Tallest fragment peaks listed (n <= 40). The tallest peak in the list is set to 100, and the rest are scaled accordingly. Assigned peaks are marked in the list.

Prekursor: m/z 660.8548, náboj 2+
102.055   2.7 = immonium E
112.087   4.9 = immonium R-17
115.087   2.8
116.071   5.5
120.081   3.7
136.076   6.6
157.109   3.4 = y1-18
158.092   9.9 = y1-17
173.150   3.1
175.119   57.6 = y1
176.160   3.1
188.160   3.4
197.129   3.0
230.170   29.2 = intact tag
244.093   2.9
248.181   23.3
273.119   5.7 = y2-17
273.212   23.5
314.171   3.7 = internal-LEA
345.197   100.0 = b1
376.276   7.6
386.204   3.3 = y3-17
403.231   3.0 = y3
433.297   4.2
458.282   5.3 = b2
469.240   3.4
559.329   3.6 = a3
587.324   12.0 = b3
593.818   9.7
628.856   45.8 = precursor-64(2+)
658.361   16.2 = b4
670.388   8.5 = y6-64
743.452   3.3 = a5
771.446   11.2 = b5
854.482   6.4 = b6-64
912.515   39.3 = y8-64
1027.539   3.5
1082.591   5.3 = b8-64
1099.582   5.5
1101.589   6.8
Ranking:
  [TMT6plex]-DLEALM[Oxidation]LDR | 0.99
Theoretical neutral mass: 1319.6958 Da | Error: -0.6 ppm | Backbone bonds with an ion: 7 of 8 | From protein: Phosphoglucomutase-1 (Pgm1, Q9D0F9) | Taxon: Mus musculus

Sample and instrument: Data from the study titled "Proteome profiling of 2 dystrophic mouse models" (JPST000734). organism=Mus musculus. Sample conditions: strain: C57BL/6 background; material: tibialis anterior muscle; health: mixed: healthy and Duchenne muscular dystrophy models; multiplexed genotypes: wild type, mdx, mdx52 (3 mice each); fraction: IEF fraction 07. Protein cleavage by trypsin. Setup: Q Exactive, HCD.